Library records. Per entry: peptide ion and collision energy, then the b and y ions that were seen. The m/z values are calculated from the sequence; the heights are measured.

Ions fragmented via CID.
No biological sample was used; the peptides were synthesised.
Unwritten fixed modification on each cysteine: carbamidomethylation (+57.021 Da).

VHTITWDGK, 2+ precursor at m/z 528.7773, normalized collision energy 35
204.134; 120 = y2
237.135; 480 = b2
319.161; 20 = y3
338.182; 110 = b3
451.266; 90 = b4
455.725; 20 = b8^2
479.243; 330 = y8^2
606.288; 410 = y5
719.372; 180 = y6
820.420; 999 = y7
853.420; 160 = b7
910.442; 10 = b8

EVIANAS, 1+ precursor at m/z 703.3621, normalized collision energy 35
229.118; 10 = b2
291.130; 20 = y3
342.202; 40 = b3
362.167; 100 = y4
413.239; 110 = b4
475.251; 180 = y5
527.282; 270 = b5
598.320; 999 = b6

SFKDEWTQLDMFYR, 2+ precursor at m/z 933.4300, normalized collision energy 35
338.182; 70 = y2
363.203; 40 = b3
478.230; 160 = b4
485.251; 150 = y3
486.734; 50 = y7^2
607.272; 200 = b5
616.291; 649 = y4
625.788; 10 = b10^2
691.308; 10 = b11^2
731.318; 440 = y5
752.332; 10 = y11^2
793.352; 330 = b6
816.380; 999 = y12^2
844.402; 440 = y6
846.374; 50 = b13^2
889.914; 100 = y13^2
894.399; 180 = b7
972.461; 400 = y7
1022.458; 140 = b8
1073.508; 879 = y8
1135.542; 230 = b9
1250.569; 420 = b10
1259.588; 599 = y9
1381.609; 100 = b11
1388.630; 350 = y10
1503.657; 420 = y11
1528.678; 80 = b12
1631.752; 20 = y12
1691.741; 80 = b13

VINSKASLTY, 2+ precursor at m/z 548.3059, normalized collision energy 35
182.081; 130 = y1
213.160; 220 = b2
283.129; 220 = y2
327.203; 60 = b3
396.213; 60 = y3
414.235; 70 = b4
442.230; 30 = y8^2
457.769; 160 = b9^2
483.245; 40 = y4
498.772; 60 = y9^2
542.330; 40 = b5
613.367; 70 = b6
682.377; 60 = y6
700.399; 90 = b7
769.409; 140 = y7
813.483; 240 = b8
883.452; 999 = y8
914.531; 370 = b9